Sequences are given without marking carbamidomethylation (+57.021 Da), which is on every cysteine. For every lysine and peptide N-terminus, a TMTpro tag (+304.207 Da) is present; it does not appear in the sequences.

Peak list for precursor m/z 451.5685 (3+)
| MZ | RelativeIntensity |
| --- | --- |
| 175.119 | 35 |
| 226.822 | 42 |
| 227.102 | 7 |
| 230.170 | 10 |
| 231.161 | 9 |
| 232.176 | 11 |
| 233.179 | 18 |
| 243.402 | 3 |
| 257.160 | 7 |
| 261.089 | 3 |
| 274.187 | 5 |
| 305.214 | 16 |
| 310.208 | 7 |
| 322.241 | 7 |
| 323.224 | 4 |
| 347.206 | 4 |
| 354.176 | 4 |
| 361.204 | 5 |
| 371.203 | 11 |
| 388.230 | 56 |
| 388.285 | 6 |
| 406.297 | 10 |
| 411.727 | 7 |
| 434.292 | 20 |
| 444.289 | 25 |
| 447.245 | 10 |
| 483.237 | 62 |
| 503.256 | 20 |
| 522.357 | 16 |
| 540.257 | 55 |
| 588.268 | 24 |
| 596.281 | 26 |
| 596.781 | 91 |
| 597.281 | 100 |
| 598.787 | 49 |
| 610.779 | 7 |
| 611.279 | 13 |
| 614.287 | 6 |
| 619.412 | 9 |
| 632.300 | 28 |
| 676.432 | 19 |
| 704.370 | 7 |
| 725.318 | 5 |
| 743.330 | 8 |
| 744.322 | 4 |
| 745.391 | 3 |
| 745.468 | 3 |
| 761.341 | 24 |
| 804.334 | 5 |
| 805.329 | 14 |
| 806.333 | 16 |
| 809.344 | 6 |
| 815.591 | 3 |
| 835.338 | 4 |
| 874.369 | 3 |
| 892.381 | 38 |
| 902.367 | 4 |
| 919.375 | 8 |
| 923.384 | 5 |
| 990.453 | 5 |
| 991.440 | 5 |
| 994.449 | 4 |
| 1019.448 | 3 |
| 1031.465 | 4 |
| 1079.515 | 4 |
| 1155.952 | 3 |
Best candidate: RMEEDNVR
Match confidence: confident
Not ruled out: n/a
Modified residues: only the fixed ones; Monoisotopic mass: 1351.6839 Da; Matched intensity: 38%; Bonds covered: 7 of 7; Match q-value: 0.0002; Measured neutral mass: 1351.684 Da; Residues the ladder does not order: none
Peaks accounted for: y1 = 175.119, b1++ = 231.161, y2-NH3 = 257.160, y2 = 274.187, tag ion = 305.214, b3++ = 361.204, y3-NH3 = 371.203, y3 = 388.230, b5++ = 483.237, y4 = 503.256, b6++ = 540.257, y5-H2O = 614.287, y5 = 632.300, b3-NH3 = 704.370, y6-H2O = 743.330, y6-NH3 = 744.322, y6 = 761.341, y7-H2O = 874.369, y7 = 892.381, b6 = 1079.515

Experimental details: The protease used was trypsin. Instrument = Orbitrap Fusion Lumos.